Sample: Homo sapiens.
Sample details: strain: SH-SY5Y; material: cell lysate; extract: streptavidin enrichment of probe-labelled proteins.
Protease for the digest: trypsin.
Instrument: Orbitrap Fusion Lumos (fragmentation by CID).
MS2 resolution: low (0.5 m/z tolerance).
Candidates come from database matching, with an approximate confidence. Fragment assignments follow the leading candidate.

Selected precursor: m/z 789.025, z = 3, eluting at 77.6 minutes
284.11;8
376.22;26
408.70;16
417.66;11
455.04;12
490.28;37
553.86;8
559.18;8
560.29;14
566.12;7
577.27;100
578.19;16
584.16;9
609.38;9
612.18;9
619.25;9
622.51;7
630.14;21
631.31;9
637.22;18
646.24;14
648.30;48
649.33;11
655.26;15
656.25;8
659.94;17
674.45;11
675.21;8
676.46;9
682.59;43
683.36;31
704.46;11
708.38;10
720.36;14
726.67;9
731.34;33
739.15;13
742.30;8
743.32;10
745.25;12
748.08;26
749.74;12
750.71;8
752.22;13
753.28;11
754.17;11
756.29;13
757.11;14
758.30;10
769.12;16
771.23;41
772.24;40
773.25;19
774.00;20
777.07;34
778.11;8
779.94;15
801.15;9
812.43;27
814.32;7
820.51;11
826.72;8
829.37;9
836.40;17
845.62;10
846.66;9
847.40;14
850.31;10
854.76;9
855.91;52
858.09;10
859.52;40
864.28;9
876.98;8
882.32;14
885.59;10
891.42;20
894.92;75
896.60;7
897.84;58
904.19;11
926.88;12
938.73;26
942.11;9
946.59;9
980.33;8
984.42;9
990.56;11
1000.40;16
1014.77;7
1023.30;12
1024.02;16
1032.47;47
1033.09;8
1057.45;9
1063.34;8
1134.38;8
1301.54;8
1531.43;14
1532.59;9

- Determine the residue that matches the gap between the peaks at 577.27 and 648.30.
  They sit 71.03 apart, and that matches alanine (A) (residue mass 71.04).

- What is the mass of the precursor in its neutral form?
  Evaluating 3 × (m/z − 1.00728) gives 2364.053 Da.

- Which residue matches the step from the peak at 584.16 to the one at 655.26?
  The residue matching the gap of 71.10 is alanine (A), residue mass 71.04.

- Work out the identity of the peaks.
  284.11 b3-H2O; 376.22 y1; 490.28 y2; 560.29 y3-NH3; 566.12 b6-H2O; 577.27 y3; 578.19 y3 iso1; 584.16 b6; 637.22 b7-H2O; 648.30 y4; 649.33 y4 iso1; 655.26 b7; 656.25 b7 iso1; 742.30 b8; 748.08 y11++; 812.43 y12++; 855.91 y13++; 859.52 b16++; 891.42 y14++; 894.92 b17++; 926.88 y15++; 938.73 b18++; 1000.40 b10; 1032.47 y17++; 1057.45 b11; 1301.54 b13; 1531.43 b15; 1532.59 b15 iso1

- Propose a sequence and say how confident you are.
    TSIPNAASEEGDEDDWASNK[TMT6plex] 0.99

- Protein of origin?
  Wee1-like protein kinase (WEE1, P30291), residues 437 to 456.